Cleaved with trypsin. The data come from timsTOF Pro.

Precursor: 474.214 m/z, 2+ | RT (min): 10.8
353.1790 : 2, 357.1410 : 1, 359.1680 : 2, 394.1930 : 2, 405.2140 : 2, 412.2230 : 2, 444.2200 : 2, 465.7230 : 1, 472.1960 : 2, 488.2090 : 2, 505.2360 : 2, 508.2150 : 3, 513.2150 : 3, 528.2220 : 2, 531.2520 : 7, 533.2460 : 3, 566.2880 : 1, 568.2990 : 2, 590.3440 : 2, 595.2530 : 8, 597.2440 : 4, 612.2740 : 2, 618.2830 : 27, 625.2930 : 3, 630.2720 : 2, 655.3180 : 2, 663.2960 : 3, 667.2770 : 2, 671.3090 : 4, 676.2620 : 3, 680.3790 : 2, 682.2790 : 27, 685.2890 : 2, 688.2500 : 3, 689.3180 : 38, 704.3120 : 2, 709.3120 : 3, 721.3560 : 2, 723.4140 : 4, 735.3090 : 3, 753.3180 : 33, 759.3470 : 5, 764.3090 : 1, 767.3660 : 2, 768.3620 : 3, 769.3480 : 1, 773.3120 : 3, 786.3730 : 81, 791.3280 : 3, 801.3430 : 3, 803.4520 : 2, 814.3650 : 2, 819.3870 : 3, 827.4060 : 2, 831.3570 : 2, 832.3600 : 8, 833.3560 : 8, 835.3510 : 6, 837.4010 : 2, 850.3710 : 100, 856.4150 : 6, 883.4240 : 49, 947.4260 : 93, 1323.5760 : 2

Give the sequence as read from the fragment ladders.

Precursor (2+) at m/z 474.214: neutral mass 946.413 Da.

Starting from water plus a proton (19.018), the y series reads from the C-terminus:
y? 508.2150: +489.1972 = residues left unassigned
y? 595.2530: +87.0380 = S
y? 682.2790: +87.0260 = S
y? 753.3180: +71.0390 = A
y? 850.3710: +97.0530 = P
Beyond the last y ion, up to the whole peptide (MH+): 97.05 = P

The b series goes from the N-terminus, and its starting value is a proton (1.007):
b? 353.1790: +352.1717 = residues left unassigned
b? 773.3120: +420.1330 = residues left unassigned
Step from the final b ion to the whole peptide (MH+ - H2O): 156.10 = R

Joining the ladders at b 773.3120 and y 508.2150: 333.10 = possibly M(+15.99) + W

Together the steps give PPASS(333.10 Da)R, with each open stretch written as its mass.

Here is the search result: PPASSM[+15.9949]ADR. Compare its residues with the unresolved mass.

- M[+15.9949]AD: calculated 333.099, observed 333.10
Total: 946.418 Da calculated, 946.413 Da from the precursor.

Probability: 0.99
Annotated peaks:
508.2150 y4
595.2530 y5
682.2790 y6
753.3180 y7
850.3710 y8
353.1790 b4
773.3120 b8
444.2200 y4-CH4SO
531.2520 y5-CH4SO
618.2830 y6-CH4SO
689.3180 y7-CH4SO
735.3090 y7-H2O
786.3730 y8-CH4SO
832.3600 y8-H2O
833.3560 y8-NH3
709.3120 b8-CH4SO
947.4260 precursor